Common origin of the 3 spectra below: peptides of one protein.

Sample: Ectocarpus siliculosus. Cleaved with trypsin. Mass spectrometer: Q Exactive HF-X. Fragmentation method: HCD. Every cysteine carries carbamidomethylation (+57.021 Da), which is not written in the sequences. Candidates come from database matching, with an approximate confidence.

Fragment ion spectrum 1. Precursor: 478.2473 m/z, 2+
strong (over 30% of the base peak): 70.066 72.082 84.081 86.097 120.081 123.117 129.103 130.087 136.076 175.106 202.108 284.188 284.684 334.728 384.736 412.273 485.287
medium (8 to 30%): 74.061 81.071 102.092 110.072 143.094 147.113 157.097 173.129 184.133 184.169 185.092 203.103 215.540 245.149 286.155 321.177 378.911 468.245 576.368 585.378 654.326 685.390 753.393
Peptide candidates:
1. TTVWFSSK	0.99
Peaks accounted for: imm(V) at 72.082; y1-NH3 at 130.087; y1-H2O at 129.103; a2 at 175.106; imm(F) at 120.081; imm(K-NH3) at 84.081; b2-H2O at 185.092; y5 at 654.326; b2 at 203.103; y3 at 321.177; a1 at 74.061; y4 at 468.245; y6 at 753.393; y1 at 147.113

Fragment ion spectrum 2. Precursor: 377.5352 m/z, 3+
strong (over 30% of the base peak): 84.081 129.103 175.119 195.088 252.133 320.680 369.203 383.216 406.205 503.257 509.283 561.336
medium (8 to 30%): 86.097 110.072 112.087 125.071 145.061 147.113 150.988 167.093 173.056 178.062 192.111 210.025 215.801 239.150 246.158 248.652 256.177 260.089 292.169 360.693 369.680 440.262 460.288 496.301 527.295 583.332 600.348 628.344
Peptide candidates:
1. VRPSSTPGSSR	0.99
Peaks accounted for: y5++ at 252.133; y5 at 503.257; y4 at 406.205; y1 at 175.119; b5-H2O at 509.283; a6 at 600.348; b2-NH3 at 239.150; b5 at 527.295; b6 at 628.344; b2 at 256.177; b4 at 440.262; imm(R-NH3) at 112.087

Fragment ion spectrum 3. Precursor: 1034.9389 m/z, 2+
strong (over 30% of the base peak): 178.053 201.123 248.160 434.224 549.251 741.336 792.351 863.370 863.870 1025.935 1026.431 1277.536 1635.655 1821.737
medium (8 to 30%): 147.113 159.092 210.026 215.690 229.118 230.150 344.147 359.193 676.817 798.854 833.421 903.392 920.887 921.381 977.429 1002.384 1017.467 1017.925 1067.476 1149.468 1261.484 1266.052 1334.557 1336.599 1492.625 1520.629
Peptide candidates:
1. DIDEDEREFQGWDGETK	0.99
Peaks accounted for: y4 at 434.224; y2 at 248.160; prec-NH3++ at 1026.431; b13 at 1635.655; y12++ at 741.336; y7 at 792.351; prec-H2O++ at 1025.935; y5 at 549.251; b10 at 1277.536; b15 at 1821.737; y14++ isotope at 863.870; a2 at 201.123; y14++ at 863.370; b12 at 1520.629; y1 at 147.113; y16++ at 977.429; b9 at 1149.468; b11 at 1334.557; y15++ isotope at 921.381; y2-H2O at 230.150; imm(W) at 159.092; b2 at 229.118; y11++ at 676.817; y15++ at 920.887; y3-H2O at 359.193; b3 at 344.147; y9 at 1067.476; y8-NH3 at 903.392; y13++ at 798.854; a12 at 1492.625

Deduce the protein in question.
RxLR effector candidate protein (Esi_0007_0147, D8LRS8).

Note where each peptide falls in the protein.
DIDEDEREFQGWDGETK (52-68), VRPSSTPGSSR (93-103), TTVWFSSK (167-174).

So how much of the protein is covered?
Out of 475 residues, 36; that is 8%.